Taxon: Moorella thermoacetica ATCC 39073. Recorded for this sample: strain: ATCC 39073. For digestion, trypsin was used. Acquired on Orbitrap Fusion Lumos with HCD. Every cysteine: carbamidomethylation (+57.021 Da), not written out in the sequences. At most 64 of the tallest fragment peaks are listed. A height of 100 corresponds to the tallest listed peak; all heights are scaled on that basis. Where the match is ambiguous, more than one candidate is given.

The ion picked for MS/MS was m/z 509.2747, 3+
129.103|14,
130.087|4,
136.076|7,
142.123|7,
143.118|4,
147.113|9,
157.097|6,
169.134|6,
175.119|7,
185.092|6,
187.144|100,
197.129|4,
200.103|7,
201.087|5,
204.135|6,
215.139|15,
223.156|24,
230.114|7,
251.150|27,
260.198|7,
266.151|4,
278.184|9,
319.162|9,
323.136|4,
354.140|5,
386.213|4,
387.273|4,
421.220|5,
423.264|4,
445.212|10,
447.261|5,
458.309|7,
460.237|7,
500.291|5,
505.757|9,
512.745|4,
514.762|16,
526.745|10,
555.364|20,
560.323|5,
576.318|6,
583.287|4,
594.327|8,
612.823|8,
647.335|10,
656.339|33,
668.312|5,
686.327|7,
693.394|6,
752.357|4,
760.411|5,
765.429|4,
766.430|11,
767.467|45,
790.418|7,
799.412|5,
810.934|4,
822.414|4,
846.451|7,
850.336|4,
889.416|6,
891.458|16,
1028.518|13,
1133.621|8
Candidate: TISPVHTTEHYLK (prob. 0.99)
Calculated monoisotopic mass: 1524.7936 Da | Error: +5.6 ppm | Explained intensity: 46% | Neutral mass: 1524.802 Da | Residues whose order the peaks leave open: T1-I2, P4-V5, T8-E9
Labelled peaks: y1-H2O = 129.103, y1-NH3 = 130.087, immonium Y = 136.076, y1 = 147.113, internal-SP-CO = 157.097, internal-SP = 185.092, a2 = 187.144, b2-H2O = 197.129, b2 = 215.139, y2 = 260.198, internal-SPVH = 421.220, y3 = 423.264, y8-H2O++ = 505.757, y8++ = 514.762, y4 = 560.323, y10++ = 612.823, y11-H2O++ = 647.335, y11++ = 656.339, y6 = 790.418, y7 = 891.458, y8 = 1028.518